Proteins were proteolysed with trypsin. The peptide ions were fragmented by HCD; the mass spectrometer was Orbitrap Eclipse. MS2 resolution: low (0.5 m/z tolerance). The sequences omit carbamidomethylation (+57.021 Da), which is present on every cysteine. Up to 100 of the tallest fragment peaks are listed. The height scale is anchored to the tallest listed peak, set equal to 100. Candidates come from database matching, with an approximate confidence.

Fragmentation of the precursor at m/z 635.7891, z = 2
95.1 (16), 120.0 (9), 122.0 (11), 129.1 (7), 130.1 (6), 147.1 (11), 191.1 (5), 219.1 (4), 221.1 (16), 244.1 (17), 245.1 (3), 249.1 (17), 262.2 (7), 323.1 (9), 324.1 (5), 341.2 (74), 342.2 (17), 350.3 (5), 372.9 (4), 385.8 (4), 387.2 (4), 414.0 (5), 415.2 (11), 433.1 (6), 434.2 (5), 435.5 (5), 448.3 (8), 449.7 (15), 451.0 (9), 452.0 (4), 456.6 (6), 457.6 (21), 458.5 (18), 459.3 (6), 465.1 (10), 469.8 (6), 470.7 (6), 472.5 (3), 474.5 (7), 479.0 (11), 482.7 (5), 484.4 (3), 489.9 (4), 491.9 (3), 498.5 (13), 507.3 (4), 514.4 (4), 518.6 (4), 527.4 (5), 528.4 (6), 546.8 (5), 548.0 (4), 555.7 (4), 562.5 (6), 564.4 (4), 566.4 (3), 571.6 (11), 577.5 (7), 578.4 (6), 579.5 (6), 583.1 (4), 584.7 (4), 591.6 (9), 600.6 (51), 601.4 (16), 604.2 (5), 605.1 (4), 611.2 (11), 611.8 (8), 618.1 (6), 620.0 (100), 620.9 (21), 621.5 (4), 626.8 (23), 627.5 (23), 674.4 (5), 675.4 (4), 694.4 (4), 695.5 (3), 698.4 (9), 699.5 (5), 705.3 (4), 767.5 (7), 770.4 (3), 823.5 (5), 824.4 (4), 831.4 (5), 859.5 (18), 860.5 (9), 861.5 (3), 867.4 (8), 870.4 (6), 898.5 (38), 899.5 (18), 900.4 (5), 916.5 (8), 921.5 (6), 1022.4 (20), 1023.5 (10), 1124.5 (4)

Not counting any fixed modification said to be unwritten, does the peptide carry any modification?
No, none to report.

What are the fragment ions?
147.1 y1; 244.1 y2; 571.6 y11^2; 527.4 b6; 770.4 b8; 898.5 b9; 129.1 y1-H2O; 626.8 parent-H2O^2; 899.5 b9 M+1

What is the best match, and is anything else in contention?
EDPGAGGWQEPK (98%)

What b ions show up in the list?
b6, b8 and b9.

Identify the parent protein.
Trinucleotide repeat-containing gene 18 protein (TNRC18, O15417), residues 2485 to 2496.

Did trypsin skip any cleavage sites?
None were missed.